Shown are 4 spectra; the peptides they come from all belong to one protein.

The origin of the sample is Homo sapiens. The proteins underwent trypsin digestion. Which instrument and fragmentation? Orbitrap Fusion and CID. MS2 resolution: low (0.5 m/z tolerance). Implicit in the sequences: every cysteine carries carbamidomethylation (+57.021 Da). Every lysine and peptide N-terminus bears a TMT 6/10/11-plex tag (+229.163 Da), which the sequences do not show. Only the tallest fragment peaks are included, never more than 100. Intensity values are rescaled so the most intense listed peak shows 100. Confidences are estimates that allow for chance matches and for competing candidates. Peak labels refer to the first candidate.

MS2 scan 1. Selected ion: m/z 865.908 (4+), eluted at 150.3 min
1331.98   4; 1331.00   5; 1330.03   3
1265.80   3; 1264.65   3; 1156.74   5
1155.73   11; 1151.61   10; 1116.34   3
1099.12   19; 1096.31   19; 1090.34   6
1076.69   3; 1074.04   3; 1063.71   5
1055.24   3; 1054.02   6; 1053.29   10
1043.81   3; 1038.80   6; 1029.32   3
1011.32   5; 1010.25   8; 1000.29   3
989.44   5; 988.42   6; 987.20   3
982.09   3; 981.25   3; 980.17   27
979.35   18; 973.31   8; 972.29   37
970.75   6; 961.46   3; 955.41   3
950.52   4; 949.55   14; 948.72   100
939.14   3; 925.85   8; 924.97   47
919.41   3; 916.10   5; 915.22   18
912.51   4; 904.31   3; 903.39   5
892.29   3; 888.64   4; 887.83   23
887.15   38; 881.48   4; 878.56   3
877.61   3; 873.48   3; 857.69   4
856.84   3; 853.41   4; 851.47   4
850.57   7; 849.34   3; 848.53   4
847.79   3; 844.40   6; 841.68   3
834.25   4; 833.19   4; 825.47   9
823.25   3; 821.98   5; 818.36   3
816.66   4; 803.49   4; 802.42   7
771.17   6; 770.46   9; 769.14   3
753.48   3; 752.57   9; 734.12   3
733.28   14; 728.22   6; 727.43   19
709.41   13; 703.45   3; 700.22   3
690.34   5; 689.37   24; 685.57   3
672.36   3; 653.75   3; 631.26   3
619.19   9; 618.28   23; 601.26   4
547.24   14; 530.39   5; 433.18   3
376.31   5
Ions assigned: 433.18 y_3, 547.24 y_4, 618.28 y_5, 619.19 y_5 iso1, 689.37 y_6, 690.34 y_6 iso1, 709.41 b_16^3, 733.28 b_17^3, 752.57 y_14^2, 802.42 y_7, 803.49 y_7 iso1, 825.47 b_19^3, 873.48 y_8, 887.15 b_21^3, 915.22 b_13^2, 924.97 b_22^3, 948.72 b_23^3, 972.29 b_24^3, 979.35 b_14^2, 988.42 y_9, 1010.25 b_25^3, 1053.29 b_26^3, 1096.31 b_27^3, 1099.12 b_17^2, 1151.61 y_10, 1155.73 b_18^2, 1264.65 y_11, 1265.80 y_11 iso1
Peptide matches:
  LHQDHFTSPDEYEEPAALYDAIAANEER - 99%

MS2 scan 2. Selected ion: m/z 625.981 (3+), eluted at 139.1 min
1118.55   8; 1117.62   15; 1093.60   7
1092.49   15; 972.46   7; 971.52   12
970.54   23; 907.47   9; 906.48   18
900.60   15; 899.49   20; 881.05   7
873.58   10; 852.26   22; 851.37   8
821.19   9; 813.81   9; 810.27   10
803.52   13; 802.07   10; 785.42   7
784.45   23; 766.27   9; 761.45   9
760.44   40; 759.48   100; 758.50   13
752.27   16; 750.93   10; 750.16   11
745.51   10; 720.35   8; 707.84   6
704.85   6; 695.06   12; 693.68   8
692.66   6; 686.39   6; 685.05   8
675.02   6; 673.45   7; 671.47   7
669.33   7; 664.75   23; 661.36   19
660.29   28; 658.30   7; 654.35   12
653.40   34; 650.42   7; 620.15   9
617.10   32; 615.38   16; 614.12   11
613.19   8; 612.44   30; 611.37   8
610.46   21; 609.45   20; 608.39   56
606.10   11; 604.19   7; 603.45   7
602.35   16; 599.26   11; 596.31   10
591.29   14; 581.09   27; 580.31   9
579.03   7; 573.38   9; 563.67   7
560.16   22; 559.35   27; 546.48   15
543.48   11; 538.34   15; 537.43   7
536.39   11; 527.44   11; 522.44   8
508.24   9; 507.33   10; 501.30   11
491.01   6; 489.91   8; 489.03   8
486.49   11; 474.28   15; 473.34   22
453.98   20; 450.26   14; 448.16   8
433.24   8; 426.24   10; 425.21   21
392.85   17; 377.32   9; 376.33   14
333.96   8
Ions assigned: 392.85 y_6^2, 425.21 y_3, 450.26 y_7^2, 538.34 y_4, 559.35 y_9^2, 612.44 b_8^2, 653.40 y_5, 654.35 y_5 iso1, 660.29 b_3, 759.48 b_4, 760.44 b_4 iso1, 784.45 y_6, 785.42 y_6 iso1, 851.37 b_12^2, 899.49 y_7, 906.48 b_5, 907.47 b_5 iso1, 970.54 y_8, 971.52 y_8 iso1, 1092.49 b_7, 1093.60 b_7 iso1, 1117.62 y_9, 1118.55 y_9 iso1
Peptide matches:
  DEWVFADMDLLHR - 99%

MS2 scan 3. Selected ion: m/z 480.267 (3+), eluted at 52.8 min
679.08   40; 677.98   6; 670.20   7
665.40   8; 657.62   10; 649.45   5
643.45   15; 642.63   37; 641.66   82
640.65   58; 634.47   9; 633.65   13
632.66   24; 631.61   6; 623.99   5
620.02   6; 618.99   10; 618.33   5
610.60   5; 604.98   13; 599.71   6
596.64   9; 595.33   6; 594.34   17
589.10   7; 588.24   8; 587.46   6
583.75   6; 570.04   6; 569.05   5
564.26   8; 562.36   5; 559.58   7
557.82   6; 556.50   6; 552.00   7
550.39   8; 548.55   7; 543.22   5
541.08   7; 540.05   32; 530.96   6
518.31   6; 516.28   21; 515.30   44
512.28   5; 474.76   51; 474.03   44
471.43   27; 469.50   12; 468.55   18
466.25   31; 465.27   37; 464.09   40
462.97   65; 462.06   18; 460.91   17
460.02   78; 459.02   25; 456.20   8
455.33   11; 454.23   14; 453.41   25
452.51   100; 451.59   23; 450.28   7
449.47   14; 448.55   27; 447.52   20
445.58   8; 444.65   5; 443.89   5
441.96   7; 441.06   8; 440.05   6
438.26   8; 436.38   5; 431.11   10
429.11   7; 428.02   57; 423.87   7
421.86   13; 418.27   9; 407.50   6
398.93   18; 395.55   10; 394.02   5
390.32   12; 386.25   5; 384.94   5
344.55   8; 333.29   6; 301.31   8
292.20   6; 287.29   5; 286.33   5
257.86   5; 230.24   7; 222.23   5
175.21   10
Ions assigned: 175.21 y_1, 386.25 b_1, 398.93 b_6^2, 418.27 y_3, 462.97 b_7^2, 515.30 y_4, 540.05 b_9^2, 594.34 b_4-17, 595.33 b_4-17 iso1
Peptide matches:
  RGPAANQPGWR - 90%

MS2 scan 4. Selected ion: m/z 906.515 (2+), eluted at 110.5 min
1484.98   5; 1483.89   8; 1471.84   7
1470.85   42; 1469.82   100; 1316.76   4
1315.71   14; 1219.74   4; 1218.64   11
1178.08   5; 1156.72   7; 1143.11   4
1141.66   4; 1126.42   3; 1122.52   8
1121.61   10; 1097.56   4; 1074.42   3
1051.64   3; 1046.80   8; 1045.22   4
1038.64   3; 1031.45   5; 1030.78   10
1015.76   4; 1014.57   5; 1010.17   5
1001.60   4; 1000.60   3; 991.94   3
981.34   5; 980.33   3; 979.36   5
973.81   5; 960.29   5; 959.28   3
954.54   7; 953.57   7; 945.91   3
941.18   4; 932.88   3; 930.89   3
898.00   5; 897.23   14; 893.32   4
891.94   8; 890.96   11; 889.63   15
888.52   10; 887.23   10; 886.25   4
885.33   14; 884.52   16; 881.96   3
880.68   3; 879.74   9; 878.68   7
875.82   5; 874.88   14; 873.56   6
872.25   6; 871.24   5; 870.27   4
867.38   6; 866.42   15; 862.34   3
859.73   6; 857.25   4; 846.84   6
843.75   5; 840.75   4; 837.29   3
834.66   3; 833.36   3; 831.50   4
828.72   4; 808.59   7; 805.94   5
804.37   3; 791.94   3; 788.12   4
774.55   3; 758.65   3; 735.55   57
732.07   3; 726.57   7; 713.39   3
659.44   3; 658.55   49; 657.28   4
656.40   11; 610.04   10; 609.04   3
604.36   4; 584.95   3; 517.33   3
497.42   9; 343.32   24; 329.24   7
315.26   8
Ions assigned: 315.26 a_1, 329.24 y_3, 343.32 b_1, 497.42 b_3, 610.04 y_12^2, 656.40 y_6, 657.28 y_6 iso1, 658.55 y_13^2, 735.55 y_15^2, 831.50 a_7, 866.42 y_8, 867.38 y_8 iso1, 953.57 y_9, 1121.61 y_11, 1122.52 y_11 iso1, 1156.72 b_10, 1218.64 y_12, 1219.74 y_12 iso1, 1315.71 y_13, 1316.76 y_13 iso1, 1469.82 y_15, 1470.85 y_15 iso1, 1483.89 b_13, 1484.98 b_13 iso1
Peptide matches:
  LPGPPPASPIPTEGPR - 99%

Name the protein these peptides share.
Pecanex-like protein 3 (PCNX3, Q9H6A9).